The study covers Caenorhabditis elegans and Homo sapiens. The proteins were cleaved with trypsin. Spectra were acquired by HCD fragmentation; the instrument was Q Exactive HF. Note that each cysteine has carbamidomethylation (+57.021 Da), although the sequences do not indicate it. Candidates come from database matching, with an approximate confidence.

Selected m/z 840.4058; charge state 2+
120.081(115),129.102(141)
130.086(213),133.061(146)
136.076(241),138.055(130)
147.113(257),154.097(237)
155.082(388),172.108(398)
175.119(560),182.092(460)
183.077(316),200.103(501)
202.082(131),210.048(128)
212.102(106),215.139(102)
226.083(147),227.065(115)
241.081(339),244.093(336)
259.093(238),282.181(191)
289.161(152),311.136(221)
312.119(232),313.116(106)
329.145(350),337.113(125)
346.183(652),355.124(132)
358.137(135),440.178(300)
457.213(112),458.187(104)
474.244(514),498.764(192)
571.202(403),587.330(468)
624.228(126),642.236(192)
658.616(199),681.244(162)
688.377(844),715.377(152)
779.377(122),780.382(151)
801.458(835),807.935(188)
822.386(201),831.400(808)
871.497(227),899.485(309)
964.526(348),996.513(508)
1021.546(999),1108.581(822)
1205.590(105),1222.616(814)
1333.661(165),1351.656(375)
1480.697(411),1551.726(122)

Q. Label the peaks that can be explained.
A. 175.119 = y1, 289.161 = y2, 346.183 = y3, 474.244 = y4, 587.330 = y5, 688.377 = y6, 801.458 = y7, 964.526 = y8, 1021.546 = y9, 1108.581 = y10, 1222.616 = y11, 1351.656 = y12, 1480.697 = y13, 1551.726 = y14, 200.103 = b2, 329.145 = b3, 458.187 = b4, 457.213 = y4-NH3, 1205.590 = y11-NH3, 1333.661 = y12-H2O, 182.092 = b2-H2O, 183.077 = b2-NH3, 311.136 = b3-H2O, 312.119 = b3-NH3, 440.178 = b4-H2O, 642.236 = b6-NH3, 172.108 = a2, 831.400 = precursor-H2O++, 202.082 = internal-NS, 215.139 = internal-LT, 226.083 = internal-EN-H2O, 241.081 = internal-EE-H2O, 244.093 = internal-EN, 259.093 = internal-EE, 136.076 = immonium Y

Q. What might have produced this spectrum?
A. QAEENSGYLTLQGNR
Assignment confidence: confident, 99%